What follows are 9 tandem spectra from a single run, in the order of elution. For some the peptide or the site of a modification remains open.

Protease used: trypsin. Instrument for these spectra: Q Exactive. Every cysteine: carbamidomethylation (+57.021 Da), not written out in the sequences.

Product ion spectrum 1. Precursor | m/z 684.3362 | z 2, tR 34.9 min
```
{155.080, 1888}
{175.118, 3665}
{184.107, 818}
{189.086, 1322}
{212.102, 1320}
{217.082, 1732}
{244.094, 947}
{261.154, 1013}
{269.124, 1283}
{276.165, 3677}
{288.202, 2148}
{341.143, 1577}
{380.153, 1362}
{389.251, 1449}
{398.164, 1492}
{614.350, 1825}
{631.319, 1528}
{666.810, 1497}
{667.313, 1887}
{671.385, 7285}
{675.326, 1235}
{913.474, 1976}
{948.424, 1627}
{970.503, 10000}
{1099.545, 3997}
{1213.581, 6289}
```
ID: PGGEGGGGQGPQLTR
Posterior probability: 99%
Molecular formula: C55H90N20O21
Order not shown by the fragments: P1-G2, G7-Q9, P11-Q12
Explained peaks:
```
{155.080, 1888} [b2]
{175.118, 3665} [y1]
{184.107, 818} [a3]
{189.086, 1322} [?]
{212.102, 1320} [b3]
{217.082, 1732} [?]
{244.094, 947} [?]
{261.154, 1013} [?]
{269.124, 1283} [?]
{276.165, 3677} [y2]
{288.202, 2148} [?]
{341.143, 1577} [b4]
{380.153, 1362} [b5-H2O]
{389.251, 1449} [y3]
{398.164, 1492} [b5]
{614.350, 1825} [y5]
{631.319, 1528} [?]
{666.810, 1497} [?]
{667.313, 1887} [?]
{671.385, 7285} [y6]
{675.326, 1235} [p-H2O²⁺]
{913.474, 1976} [y9]
{948.424, 1627} [?]
{970.503, 10000} [y10]
{1099.545, 3997} [?]
{1213.581, 6289} [y13]
```

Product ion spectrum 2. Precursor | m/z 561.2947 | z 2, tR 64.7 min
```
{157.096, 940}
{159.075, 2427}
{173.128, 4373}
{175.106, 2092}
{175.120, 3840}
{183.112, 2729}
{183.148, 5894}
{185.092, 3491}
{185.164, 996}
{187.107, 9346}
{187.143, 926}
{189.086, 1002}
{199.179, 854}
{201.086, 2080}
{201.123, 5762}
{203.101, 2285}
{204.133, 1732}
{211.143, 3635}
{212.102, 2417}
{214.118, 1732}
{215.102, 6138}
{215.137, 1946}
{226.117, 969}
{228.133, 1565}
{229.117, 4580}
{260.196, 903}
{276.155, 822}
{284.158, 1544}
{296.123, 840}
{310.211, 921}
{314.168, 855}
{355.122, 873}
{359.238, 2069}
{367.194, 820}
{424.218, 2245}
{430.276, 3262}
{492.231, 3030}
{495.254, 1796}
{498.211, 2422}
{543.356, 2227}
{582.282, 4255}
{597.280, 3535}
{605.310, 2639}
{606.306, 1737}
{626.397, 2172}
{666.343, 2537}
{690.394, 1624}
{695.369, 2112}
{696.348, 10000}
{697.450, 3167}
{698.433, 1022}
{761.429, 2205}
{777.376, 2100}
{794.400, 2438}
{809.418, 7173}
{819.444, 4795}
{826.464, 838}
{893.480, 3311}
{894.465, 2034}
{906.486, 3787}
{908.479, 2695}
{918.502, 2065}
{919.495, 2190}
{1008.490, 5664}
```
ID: ASAEAM[+15.9949]IAAIR selected as M+2
Posterior probability: 90%
Molecular formula: C46H82N14O16S
Order not shown by the fragments: A1-S2, A3-E4, A9-I10
Explained peaks:
```
{157.096, 940} [?]
{159.075, 2427} [b2]
{173.128, 4373} [?]
{175.106, 2092} [?]
{175.120, 3840} [y1]
{183.112, 2729} [?]
{183.148, 5894} [?]
{185.092, 3491} [?]
{185.164, 996} [?]
{187.107, 9346} [?]
{187.143, 926} [?]
{189.086, 1002} [?]
{199.179, 854} [?]
{201.086, 2080} [?]
{201.123, 5762} [?]
{203.101, 2285} [?]
{204.133, 1732} [?]
{211.143, 3635} [?]
{212.102, 2417} [b3-H2O]
{214.118, 1732} [?]
{215.102, 6138} [?]
{215.137, 1946} [?]
{226.117, 969} [?]
{228.133, 1565} [?]
{229.117, 4580} [?]
{260.196, 903} [?]
{276.155, 822} [?]
{284.158, 1544} [?]
{296.123, 840} [?]
{310.211, 921} [?]
{314.168, 855} [?]
{355.122, 873} [?]
{359.238, 2069} [y3]
{367.194, 820} [?]
{424.218, 2245} [?]
{430.276, 3262} [y4]
{492.231, 3030} [?]
{495.254, 1796} [?]
{498.211, 2422} [?]
{543.356, 2227} [y5]
{582.282, 4255} [?]
{597.280, 3535} [?]
{605.310, 2639} [?]
{606.306, 1737} [?]
{626.397, 2172} [y6-CH4SO]
{666.343, 2537} [?]
{690.394, 1624} [y6]
{695.369, 2112} [?]
{696.348, 10000} [?]
{697.450, 3167} [?]
{698.433, 1022} [?]
{761.429, 2205} [y7]
{777.376, 2100} [?]
{794.400, 2438} [?]
{809.418, 7173} [?]
{819.444, 4795} [?]
{826.464, 838} [?]
{893.480, 3311} [?]
{894.465, 2034} [?]
{906.486, 3787} [?]
{908.479, 2695} [?]
{918.502, 2065} [?]
{919.495, 2190} [?]
{1008.490, 5664} [?]
```

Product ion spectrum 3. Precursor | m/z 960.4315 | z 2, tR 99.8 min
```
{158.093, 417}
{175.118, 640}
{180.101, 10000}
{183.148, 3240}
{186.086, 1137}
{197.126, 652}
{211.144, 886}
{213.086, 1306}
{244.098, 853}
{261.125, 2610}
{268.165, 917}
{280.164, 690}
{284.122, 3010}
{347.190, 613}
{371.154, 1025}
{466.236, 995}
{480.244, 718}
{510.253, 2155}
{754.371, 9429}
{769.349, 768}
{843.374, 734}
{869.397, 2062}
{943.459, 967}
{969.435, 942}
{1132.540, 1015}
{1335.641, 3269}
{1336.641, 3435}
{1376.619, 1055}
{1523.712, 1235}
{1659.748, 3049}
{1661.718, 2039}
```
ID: LM[+15.9949]PDASSAYVDPFYAEK
Posterior probability: 85%
Molecular formula: C87H126N18O29S
Order not shown by the fragments: L1-M2, P3-A5, S6-V10, P12-F13, A15-K17
Explained peaks:
```
{158.093, 417} [?]
{175.118, 640} [?]
{180.101, 10000} [?]
{183.148, 3240} [?]
{186.086, 1137} [?]
{197.126, 652} [b2-CH4SO]
{211.144, 886} [?]
{213.086, 1306} [?]
{244.098, 853} [?]
{261.125, 2610} [b2]
{268.165, 917} [?]
{280.164, 690} [?]
{284.122, 3010} [int PDA]
{347.190, 613} [y3]
{371.154, 1025} [int PDAS]
{466.236, 995} [?]
{480.244, 718} [b5-CH4SO]
{510.253, 2155} [y4]
{754.371, 9429} [y6]
{769.349, 768} [?]
{843.374, 734} [?]
{869.397, 2062} [y7]
{943.459, 967} [?]
{969.435, 942} [?]
{1132.540, 1015} [?]
{1335.641, 3269} [?]
{1336.641, 3435} [?]
{1376.619, 1055} [y12]
{1523.712, 1235} [?]
{1659.748, 3049} [y15]
{1661.718, 2039} [?]
```

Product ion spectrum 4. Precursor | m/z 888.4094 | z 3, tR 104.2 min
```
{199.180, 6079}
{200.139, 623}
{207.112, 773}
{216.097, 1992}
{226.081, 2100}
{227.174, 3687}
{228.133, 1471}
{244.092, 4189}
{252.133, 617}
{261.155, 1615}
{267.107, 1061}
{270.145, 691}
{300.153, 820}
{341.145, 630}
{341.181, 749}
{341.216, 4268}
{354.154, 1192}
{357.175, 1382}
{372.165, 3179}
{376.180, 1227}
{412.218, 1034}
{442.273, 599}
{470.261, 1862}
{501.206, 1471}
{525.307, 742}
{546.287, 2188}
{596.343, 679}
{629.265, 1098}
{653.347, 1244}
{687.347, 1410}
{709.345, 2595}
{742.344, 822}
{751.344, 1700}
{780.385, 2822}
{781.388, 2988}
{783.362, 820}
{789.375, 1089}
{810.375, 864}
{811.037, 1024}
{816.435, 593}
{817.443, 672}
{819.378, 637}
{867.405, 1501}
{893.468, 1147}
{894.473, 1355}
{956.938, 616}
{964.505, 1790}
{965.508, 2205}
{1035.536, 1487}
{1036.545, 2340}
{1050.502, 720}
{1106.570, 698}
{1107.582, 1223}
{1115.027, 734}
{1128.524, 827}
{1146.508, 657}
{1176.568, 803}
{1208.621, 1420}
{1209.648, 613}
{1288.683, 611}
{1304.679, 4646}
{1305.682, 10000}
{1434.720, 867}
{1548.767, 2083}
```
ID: AYHEQLSVAEITNSAFEPASMM[+15.9949]AK, carrying a sodium ion in place of a proton (+21.982 Da) at an undetermined site
Posterior probability: 20%
Also possible: AYHEQLSVAEITNSAFEPASM[+15.9949]MAK and a sodium ion in place of a proton (+21.982 Da), position not fixed by the fragments, 20%
The site of the modification is ambiguous.
Explained peaks (best match):
```
{199.180, 6079} [?]
{200.139, 623} [y2-H2O]
{207.112, 773} [a2]
{216.097, 1992} [?]
{226.081, 2100} [?]
{227.174, 3687} [?]
{228.133, 1471} [?]
{244.092, 4189} [?]
{252.133, 617} [?]
{261.155, 1615} [?]
{267.107, 1061} [?]
{270.145, 691} [?]
{300.153, 820} [?]
{341.145, 630} [?]
{341.181, 749} [?]
{341.216, 4268} [?]
{354.154, 1192} [b3-H2O]
{357.175, 1382} [?]
{372.165, 3179} [b3]
{376.180, 1227} [y7²⁺]
{412.218, 1034} [?]
{442.273, 599} [?]
{470.261, 1862} [?]
{501.206, 1471} [b4]
{525.307, 742} [?]
{546.287, 2188} [?]
{596.343, 679} [?]
{629.265, 1098} [b5]
{653.347, 1244} [?]
{687.347, 1410} [y7-CH4SO]
{709.345, 2595} [?]
{742.344, 822} [b6]
{751.344, 1700} [y7]
{780.385, 2822} [?]
{781.388, 2988} [?]
{783.362, 820} [b14²⁺]
{789.375, 1089} [?]
{810.375, 864} [b15-NH3²⁺]
{811.037, 1024} [?]
{816.435, 593} [?]
{817.443, 672} [?]
{819.378, 637} [?]
{867.405, 1501} [?]
{893.468, 1147} [?]
{894.473, 1355} [?]
{956.938, 616} [b17²⁺]
{964.505, 1790} [?]
{965.508, 2205} [?]
{1035.536, 1487} [?]
{1036.545, 2340} [?]
{1050.502, 720} [?]
{1106.570, 698} [?]
{1107.582, 1223} [?]
{1115.027, 734} [?]
{1128.524, 827} [?]
{1146.508, 657} [?]
{1176.568, 803} [?]
{1208.621, 1420} [?]
{1209.648, 613} [?]
{1288.683, 611} [?]
{1304.679, 4646} [?]
{1305.682, 10000} [?]
{1434.720, 867} [?]
{1548.767, 2083} [?]
```

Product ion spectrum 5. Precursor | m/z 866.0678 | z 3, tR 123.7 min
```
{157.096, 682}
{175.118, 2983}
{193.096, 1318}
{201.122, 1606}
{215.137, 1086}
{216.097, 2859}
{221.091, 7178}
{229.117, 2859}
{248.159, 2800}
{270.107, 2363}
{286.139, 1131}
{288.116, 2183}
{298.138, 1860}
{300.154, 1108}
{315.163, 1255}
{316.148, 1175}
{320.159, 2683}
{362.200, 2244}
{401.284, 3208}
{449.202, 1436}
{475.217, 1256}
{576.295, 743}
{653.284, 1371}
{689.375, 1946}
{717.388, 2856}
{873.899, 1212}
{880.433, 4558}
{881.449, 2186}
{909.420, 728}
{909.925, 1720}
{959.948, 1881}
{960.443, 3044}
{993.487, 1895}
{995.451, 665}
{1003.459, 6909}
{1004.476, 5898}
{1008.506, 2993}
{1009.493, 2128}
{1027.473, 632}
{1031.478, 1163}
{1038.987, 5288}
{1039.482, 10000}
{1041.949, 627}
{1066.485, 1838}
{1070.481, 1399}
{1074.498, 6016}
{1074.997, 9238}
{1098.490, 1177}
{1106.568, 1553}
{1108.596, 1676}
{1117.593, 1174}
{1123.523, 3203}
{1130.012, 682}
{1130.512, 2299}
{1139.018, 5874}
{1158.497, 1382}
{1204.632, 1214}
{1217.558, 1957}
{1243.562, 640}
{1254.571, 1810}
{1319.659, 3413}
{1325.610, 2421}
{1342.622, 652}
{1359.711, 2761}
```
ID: unidentified

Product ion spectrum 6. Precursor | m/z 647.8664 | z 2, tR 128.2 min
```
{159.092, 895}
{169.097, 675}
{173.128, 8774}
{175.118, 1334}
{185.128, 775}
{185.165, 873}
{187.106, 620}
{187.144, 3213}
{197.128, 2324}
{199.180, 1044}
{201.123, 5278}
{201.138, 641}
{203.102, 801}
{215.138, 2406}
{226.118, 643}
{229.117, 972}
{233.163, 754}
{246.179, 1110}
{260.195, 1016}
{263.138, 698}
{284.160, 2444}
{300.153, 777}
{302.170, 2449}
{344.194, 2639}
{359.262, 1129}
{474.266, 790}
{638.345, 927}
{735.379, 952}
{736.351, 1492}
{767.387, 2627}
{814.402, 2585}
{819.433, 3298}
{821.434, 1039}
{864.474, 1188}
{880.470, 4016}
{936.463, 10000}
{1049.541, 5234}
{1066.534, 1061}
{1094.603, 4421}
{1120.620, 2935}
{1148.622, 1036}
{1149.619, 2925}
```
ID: SLTLLEAADLVK plus a sodium ion in place of a proton (+21.982 Da), site not determined
Posterior probability: 90%
Explained peaks:
```
{159.092, 895} [?]
{169.097, 675} [?]
{173.128, 8774} [a2]
{175.118, 1334} [?]
{185.128, 775} [?]
{185.165, 873} [?]
{187.106, 620} [?]
{187.144, 3213} [int LT-CO]
{197.128, 2324} [int LT-H2O]
{199.180, 1044} [?]
{201.123, 5278} [b2]
{201.138, 641} [?]
{203.102, 801} [?]
{215.138, 2406} [int LT]
{226.118, 643} [?]
{229.117, 972} [?]
{233.163, 754} [?]
{246.179, 1110} [y2]
{260.195, 1016} [?]
{263.138, 698} [?]
{284.160, 2444} [b3-H2O]
{300.153, 777} [?]
{302.170, 2449} [b3]
{344.194, 2639} [?]
{359.262, 1129} [y3]
{474.266, 790} [?]
{638.345, 927} [y6]
{735.379, 952} [?]
{736.351, 1492} [?]
{767.387, 2627} [y7]
{814.402, 2585} [?]
{819.433, 3298} [?]
{821.434, 1039} [?]
{864.474, 1188} [?]
{880.470, 4016} [y8]
{936.463, 10000} [b9]
{1049.541, 5234} [b10]
{1066.534, 1061} [?]
{1094.603, 4421} [y10]
{1120.620, 2935} [a11]
{1148.622, 1036} [b11]
{1149.619, 2925} [?]
```

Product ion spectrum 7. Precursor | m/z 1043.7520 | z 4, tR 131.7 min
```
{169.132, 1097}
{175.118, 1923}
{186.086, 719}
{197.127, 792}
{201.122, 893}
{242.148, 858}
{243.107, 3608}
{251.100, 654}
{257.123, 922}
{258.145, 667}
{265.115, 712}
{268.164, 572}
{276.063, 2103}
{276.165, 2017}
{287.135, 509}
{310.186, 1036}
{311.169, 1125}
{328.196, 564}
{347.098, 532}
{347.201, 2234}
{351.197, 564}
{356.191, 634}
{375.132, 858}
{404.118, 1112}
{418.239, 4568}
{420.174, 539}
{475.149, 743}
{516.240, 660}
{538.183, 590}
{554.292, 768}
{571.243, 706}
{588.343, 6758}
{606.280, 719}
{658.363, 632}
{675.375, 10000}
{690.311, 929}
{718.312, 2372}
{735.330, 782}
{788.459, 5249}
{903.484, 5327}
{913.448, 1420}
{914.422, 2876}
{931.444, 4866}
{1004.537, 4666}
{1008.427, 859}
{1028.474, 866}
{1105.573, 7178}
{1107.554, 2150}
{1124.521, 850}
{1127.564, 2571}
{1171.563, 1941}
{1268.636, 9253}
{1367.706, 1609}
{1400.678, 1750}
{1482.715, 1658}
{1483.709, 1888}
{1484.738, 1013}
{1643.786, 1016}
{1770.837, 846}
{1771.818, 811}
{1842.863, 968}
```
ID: no confident match

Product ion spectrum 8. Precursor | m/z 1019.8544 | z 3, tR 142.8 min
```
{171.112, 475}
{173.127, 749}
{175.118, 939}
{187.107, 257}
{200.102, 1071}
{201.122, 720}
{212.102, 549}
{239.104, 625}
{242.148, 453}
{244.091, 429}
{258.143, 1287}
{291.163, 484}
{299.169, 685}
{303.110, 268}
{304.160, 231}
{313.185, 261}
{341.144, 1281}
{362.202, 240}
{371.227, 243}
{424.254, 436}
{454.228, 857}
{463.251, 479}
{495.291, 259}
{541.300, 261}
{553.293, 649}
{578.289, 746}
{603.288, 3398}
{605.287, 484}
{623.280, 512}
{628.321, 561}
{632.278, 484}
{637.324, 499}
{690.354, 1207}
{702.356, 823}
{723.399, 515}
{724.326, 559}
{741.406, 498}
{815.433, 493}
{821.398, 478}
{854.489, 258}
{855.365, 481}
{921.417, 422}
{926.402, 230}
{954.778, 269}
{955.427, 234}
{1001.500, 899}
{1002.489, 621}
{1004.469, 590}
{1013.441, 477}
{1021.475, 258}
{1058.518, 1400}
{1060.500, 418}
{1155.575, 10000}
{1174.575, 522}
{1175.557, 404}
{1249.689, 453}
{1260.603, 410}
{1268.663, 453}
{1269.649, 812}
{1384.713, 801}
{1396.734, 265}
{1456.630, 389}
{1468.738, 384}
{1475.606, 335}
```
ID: TVGLAADLLQSM[+15.9949]GMSVAQLPGGEIVPAMER
Posterior probability: 75%
Also possible: TVGLAADLLQSMGM[+15.9949]SVAQLPGGEIVPAMER, 25%
The site of the modification is ambiguous.
Explained peaks (best match):
```
{171.112, 475} [int GL]
{173.127, 749} [a2]
{175.118, 939} [y1]
{187.107, 257} [int SV]
{200.102, 1071} [int AQ]
{201.122, 720} [b2]
{212.102, 549} [int PGG]
{239.104, 625} [?]
{242.148, 453} [int LQ]
{244.091, 429} [int GGE]
{258.143, 1287} [b3]
{291.163, 484} [?]
{299.169, 685} [int VAQ]
{303.110, 268} [?]
{304.160, 231} [y2]
{313.185, 261} [int AQL]
{341.144, 1281} [int PGGE]
{362.202, 240} [?]
{371.227, 243} [b4]
{424.254, 436} [b5-H2O]
{454.228, 857} [int PGGEI]
{463.251, 479} [?]
{495.291, 259} [b6-H2O]
{541.300, 261} [?]
{553.293, 649} [int PGGEIV]
{578.289, 746} [y11²⁺]
{603.288, 3398} [y5]
{605.287, 484} [?]
{623.280, 512} [?]
{628.321, 561} [b7]
{632.278, 484} [?]
{637.324, 499} [?]
{690.354, 1207} [y13-NH3²⁺]
{702.356, 823} [y6]
{723.399, 515} [b8-H2O]
{724.326, 559} [?]
{741.406, 498} [b8]
{815.433, 493} [y7]
{821.398, 478} [?]
{854.489, 258} [b9]
{855.365, 481} [?]
{921.417, 422} [?]
{926.402, 230} [?]
{954.778, 269} [?]
{955.427, 234} [?]
{1001.500, 899} [y9]
{1002.489, 621} [?]
{1004.469, 590} [?]
{1013.441, 477} [?]
{1021.475, 258} [?]
{1058.518, 1400} [y10]
{1060.500, 418} [?]
{1155.575, 10000} [y11]
{1174.575, 522} [?]
{1175.557, 404} [?]
{1249.689, 453} [?]
{1260.603, 410} [?]
{1268.663, 453} [y12]
{1269.649, 812} [?]
{1384.713, 801} [?]
{1396.734, 265} [y13]
{1456.630, 389} [?]
{1468.738, 384} [?]
{1475.606, 335} [?]
```

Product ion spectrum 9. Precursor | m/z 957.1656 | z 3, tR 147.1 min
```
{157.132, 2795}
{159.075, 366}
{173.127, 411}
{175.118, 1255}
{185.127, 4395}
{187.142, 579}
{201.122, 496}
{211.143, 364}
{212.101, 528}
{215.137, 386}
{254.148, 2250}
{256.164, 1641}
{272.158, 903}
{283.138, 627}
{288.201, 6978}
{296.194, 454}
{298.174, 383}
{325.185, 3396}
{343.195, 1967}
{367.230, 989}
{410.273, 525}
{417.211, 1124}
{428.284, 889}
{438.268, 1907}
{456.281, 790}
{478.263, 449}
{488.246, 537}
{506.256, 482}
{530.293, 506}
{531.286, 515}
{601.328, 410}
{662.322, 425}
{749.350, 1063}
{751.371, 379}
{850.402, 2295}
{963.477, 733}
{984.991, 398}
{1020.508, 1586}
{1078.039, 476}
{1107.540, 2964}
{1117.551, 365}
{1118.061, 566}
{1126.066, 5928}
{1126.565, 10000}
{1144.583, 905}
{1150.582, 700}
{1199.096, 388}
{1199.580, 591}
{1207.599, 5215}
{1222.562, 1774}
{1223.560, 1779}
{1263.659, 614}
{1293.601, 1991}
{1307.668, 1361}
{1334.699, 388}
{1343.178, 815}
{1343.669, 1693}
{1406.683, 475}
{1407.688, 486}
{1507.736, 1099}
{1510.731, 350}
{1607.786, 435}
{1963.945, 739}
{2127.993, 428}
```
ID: unassigned